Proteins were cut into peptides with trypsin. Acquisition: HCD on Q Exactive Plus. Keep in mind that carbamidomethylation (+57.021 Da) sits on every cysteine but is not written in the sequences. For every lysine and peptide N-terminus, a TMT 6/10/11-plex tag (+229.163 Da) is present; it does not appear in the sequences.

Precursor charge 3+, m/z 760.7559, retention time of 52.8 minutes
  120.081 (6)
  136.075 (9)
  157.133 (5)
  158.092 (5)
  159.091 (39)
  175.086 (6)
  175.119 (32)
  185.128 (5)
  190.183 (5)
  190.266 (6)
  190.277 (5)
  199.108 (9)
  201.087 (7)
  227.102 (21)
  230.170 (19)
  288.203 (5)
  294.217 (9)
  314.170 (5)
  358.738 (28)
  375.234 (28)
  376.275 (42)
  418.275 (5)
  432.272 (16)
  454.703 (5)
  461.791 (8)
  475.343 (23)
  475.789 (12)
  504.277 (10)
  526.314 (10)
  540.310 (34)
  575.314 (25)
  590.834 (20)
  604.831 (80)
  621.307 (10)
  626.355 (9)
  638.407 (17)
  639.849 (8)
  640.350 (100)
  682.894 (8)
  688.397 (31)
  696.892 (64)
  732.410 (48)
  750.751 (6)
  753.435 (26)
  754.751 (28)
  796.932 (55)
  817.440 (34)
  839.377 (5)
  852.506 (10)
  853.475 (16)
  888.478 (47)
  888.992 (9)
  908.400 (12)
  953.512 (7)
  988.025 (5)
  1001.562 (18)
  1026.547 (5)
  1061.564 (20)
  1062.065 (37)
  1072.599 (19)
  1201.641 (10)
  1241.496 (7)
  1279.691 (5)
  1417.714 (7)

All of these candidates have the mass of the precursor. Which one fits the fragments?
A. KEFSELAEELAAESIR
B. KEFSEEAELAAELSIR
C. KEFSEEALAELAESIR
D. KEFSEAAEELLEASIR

Option C.

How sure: 99%
Explained peaks: 175.119: y(1); 288.203: y(2); 375.234: y(3); 504.277: y(4); 575.314: y(5); 688.397: y(6); 817.440: y(7); 888.478: y(8); 1001.562: y(9); 1072.599: y(10); 1201.641: y(11); 1417.714: y(13); 294.217: b(1)^2+; 358.738: b(2)^2+; 432.272: b(3)^2+; 475.789: b(4)^2+; 540.310: b(5)^2+; 604.831: b(6)^2+; 1279.691: b(7); 640.350: b(7)^2+; 696.892: b(8)^2+; 732.410: b(9)^2+; 796.932: b(10)^2+; 853.475: b(11)^2+; 888.992: b(12)^2+; 953.512: b(13)^2+; 158.092: y(1)-NH3; 988.025: b(14)-H2O^2+; 754.751: parent-H2O^3+; 157.133: AL-CO internal; 185.128: AL internal; 201.087: EA internal; 314.170: EAL internal; 120.081: imm. F; 230.170: intact tag